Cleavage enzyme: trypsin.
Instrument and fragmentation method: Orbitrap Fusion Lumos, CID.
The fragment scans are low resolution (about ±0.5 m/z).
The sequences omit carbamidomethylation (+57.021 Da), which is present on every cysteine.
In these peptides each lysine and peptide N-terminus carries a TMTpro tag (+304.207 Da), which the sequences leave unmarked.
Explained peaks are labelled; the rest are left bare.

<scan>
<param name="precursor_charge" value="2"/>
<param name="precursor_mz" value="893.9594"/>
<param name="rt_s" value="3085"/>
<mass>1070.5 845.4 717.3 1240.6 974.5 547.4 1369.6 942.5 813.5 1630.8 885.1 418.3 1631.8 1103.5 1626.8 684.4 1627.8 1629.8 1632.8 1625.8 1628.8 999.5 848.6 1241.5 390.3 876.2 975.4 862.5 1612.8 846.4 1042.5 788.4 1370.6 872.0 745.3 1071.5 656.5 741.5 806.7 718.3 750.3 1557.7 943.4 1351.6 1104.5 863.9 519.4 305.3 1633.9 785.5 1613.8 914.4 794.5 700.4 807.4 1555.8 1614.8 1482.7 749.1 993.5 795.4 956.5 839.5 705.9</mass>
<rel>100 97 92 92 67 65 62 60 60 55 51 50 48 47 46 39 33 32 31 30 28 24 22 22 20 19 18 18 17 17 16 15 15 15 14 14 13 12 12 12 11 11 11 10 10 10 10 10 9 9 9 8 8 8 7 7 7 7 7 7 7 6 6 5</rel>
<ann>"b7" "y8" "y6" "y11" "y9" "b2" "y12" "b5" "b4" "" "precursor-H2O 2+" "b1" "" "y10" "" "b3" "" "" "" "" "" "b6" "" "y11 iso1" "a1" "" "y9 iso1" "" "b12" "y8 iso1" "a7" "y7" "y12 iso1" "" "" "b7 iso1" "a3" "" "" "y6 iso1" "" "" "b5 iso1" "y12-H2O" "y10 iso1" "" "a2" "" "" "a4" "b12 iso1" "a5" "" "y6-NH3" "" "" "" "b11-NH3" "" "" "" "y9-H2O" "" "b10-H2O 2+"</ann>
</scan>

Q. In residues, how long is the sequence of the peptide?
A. The peptide is 13 residues long.

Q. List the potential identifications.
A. LEHEEGAPCTAIR - 99%

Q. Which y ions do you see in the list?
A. y6, y7, y8, y9, y10, y11 and y12.

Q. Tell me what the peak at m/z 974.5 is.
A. At m/z 974.5: y9, corresponding to the last 9 residues (EGAPCTAIR), charge 1+.

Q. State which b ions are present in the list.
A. b1, b2, b3, b4, b5, b6, b7 and b12.

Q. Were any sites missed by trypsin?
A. Zero missed sites.